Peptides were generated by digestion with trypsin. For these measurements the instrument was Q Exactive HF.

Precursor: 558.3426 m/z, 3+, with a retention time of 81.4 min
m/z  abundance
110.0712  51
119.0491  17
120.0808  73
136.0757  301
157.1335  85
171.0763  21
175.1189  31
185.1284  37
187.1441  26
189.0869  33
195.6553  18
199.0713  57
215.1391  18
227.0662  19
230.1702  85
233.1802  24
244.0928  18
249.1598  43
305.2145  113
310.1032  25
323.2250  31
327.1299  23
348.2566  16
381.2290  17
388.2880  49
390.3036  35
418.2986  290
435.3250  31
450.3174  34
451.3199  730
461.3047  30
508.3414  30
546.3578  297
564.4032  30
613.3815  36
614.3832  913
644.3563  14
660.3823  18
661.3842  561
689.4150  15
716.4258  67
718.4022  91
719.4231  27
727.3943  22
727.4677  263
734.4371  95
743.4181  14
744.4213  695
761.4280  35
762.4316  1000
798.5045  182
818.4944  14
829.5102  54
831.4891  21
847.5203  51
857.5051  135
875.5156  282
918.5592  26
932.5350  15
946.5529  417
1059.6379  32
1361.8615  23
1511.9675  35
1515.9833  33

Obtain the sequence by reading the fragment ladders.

The uncharged mass of the precursor at m/z 558.3426 (3+) is 1672.006 Da.

The y ions, taken from the C-terminus, build up from water plus a proton (19.018):
y1 451.3199: +432.3021 = K(+304.21)
y2 614.3832: +163.0633 = Y
y3 727.4677: +113.0845 = L/I
y4 798.5045: +71.0368 = A
Remainder from the last y ion to MH+: 874.51 = an open gap

Reading from the N-terminal end, the b series starts at a proton (1.007):
b1 418.2986: +417.2913 = L/I with the terminal +304.21
b2 546.3578: +128.0592 = Q
b3 661.3842: +115.0264 = D
b4 762.4316: +101.0474 = T
b5 875.5156: +113.0840 = L/I
b6 946.5529: +71.0373 = A
b7 1059.6379: +113.0850 = L/I
Last b -> MH+ - H2O (whole peptide): 595.36 = perhaps K(+304.21) + Y (order unknown)

Match = (tmtpro)-LQDTLALYK(tmtpro), mass (calc.) = 1672.006 Da. Note that the steps do not separate L from I.

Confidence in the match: confident, 99%
Assigned peaks:
* 136.08 = Imm-Y
* 157.13 = int LA-CO
* 185.13 = int LA
* 187.14 = int TL-CO
* 215.14 = int TL
* 244.09 = int QD
* 305.21 = whole tag
* 390.30 = a1
* 418.30 = b1
* 451.32 = y1
* 546.36 = b2
* 614.38 = y2
* 644.36 = b3-NH3
* 661.38 = b3
* 727.47 = y3
* 734.44 = a4
* 744.42 = b4-H2O
* 762.43 = b4
* 798.50 = y4
* 847.52 = a5
* 857.51 = b5-H2O
* 875.52 = b5
* 918.56 = a6
* 946.55 = b6
* 1059.64 = b7